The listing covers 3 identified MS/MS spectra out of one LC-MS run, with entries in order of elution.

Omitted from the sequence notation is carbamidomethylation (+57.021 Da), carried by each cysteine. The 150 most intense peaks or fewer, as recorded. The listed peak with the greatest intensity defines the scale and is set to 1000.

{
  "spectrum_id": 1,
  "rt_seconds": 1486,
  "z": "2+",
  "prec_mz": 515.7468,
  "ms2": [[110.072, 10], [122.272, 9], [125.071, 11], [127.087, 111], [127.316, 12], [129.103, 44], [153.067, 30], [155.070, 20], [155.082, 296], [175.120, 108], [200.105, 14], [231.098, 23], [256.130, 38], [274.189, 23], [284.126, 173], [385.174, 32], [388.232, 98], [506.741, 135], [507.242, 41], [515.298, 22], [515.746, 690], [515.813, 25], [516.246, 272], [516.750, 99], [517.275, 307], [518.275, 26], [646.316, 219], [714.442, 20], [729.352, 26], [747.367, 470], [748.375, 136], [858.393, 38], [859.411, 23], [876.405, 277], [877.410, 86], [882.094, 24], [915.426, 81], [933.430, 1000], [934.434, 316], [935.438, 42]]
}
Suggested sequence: PGETEENVR
Estimated probability: 99%
Chemical formula: C41H67N13O18
Calculated mass: 1029.4727 Da
Protein: ATPase family gene 2 protein homolog B (AFG2B, Q9BVQ7)
Fragment assignments: a2 at 127.087, b2 at 155.082, y1 at 175.120, int. ET at 231.098, a3 at 256.130, y2 at 274.189, b3 at 284.126, b4 at 385.174, y3 at 388.232, prec-18^2 at 506.741, prec-18^2+i at 507.242, prec^2 at 515.746, prec^2+i at 516.246, prec^2+2i at 516.750, y5 at 646.316, y6-18 at 729.352, y6 at 747.367, y6+i at 748.375, y7-18 at 858.393, y7 at 876.405, y7+i at 877.410, y8-18 at 915.426, y8 at 933.430, y8+i at 934.434, y8+2i at 935.438

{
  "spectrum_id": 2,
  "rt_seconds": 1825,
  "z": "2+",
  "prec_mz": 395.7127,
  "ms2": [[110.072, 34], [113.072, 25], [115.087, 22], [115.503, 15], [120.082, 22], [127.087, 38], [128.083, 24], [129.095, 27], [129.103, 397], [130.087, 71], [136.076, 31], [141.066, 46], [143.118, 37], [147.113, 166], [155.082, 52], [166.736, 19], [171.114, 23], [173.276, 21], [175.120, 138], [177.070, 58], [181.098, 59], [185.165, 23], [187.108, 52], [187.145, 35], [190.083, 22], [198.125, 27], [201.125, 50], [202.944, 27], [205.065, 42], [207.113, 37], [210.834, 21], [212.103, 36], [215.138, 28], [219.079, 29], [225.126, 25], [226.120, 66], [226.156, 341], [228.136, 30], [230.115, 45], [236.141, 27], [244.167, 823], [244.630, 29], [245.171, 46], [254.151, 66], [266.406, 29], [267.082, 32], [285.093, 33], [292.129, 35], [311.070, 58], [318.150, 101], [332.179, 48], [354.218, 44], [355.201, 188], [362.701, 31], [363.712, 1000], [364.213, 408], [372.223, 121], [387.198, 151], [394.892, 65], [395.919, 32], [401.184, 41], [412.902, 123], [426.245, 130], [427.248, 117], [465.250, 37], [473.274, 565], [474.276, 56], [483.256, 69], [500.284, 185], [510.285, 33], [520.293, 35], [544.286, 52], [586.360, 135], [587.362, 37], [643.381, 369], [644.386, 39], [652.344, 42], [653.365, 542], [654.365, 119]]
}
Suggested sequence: M(ox)GLTQPK
Estimated probability: 99%
Chemical formula: C33H59N9O11S
Calculated mass: 789.4055 Da
Protein: ATPase family gene 2 protein homolog B (AFG2B, Q9BVQ7)
Fragment assignments: y1-18 at 129.103, y1-17 at 130.087, b2-64 at 141.066, y1 at 147.113, a2 at 177.070, b2 at 205.065, y2-18 at 226.156, y4-18^2 at 228.136, y2 at 244.167, y2+i at 245.171, b3-64 at 254.151, b3 at 318.150, y3-18 at 354.218, y3-17 at 355.201, prec-64^2 at 363.712, prec-64^2+i at 364.213, y3 at 372.223, prec-17^2 at 387.198, b4-18 at 401.184, y4 at 473.274, y4+i at 474.276, b5-64 at 483.256, y5 at 586.360, y5+i at 587.362, y6 at 643.381, y6+i at 644.386

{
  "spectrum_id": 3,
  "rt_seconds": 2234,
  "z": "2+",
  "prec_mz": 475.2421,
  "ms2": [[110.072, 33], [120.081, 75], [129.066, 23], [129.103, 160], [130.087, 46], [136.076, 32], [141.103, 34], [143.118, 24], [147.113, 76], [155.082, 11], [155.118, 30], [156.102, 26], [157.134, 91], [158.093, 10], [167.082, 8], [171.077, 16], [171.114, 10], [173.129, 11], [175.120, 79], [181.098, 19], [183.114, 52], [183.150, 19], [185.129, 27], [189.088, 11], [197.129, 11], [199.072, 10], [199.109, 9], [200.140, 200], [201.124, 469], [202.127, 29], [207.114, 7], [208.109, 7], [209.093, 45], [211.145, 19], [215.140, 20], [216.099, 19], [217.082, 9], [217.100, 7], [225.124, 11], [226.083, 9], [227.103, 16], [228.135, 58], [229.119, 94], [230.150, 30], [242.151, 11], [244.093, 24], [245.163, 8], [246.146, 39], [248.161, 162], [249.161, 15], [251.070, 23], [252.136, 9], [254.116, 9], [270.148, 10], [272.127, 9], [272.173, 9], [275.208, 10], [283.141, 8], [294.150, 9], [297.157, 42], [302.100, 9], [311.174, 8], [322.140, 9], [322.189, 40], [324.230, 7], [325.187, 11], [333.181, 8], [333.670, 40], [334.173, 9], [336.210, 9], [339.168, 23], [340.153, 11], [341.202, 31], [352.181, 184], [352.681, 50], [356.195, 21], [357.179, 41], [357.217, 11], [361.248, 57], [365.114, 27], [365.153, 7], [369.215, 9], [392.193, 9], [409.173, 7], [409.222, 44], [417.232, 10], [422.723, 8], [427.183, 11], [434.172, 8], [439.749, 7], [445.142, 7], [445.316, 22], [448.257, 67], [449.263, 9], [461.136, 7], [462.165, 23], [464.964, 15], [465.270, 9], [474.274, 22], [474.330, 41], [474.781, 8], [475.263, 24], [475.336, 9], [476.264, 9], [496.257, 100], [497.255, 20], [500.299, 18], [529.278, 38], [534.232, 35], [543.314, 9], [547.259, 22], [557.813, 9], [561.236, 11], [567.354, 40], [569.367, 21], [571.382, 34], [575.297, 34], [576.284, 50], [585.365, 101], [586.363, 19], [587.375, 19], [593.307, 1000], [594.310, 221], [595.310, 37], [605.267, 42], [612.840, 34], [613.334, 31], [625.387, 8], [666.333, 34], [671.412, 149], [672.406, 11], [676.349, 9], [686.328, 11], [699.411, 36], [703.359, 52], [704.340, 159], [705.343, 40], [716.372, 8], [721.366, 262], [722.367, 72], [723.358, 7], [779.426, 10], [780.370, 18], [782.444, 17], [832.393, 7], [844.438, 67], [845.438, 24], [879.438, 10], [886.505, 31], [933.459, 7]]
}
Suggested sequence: N(deam)IQPSSFR
Estimated probability: 99%
Chemical formula: C41H64N12O14
Calculated mass: 948.4665 Da
Protein: ATPase family gene 2 protein homolog B (AFG2B, Q9BVQ7)
Fragment assignments: F immonium at 120.081, y1-17 at 158.093, y1 at 175.120, a2 at 201.124, a2+i at 202.127, b2 at 229.119, int. IQ at 242.151, int. PSS-18 at 254.116, int. PSS at 272.127, y5^2 at 297.157, int. SSF at 322.140, y2 at 322.189, b3-18 at 339.168, b3-17 at 340.153, y6-18^2 at 352.181, y6-18^2+i at 352.681, b3 at 357.179, y3-17 at 392.193, y3 at 409.222, y4 at 496.257, y5-18 at 575.297, y5-17 at 576.284, y5 at 593.307, y5+i at 594.310, y5+2i at 595.310, y6-18 at 703.359, y6-17 at 704.340, y6-17+i at 705.343, y6 at 721.366, y6+i at 722.367

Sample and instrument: The sample material stems from Homo sapiens. The protease used was trypsin. Fragmentation = HCD.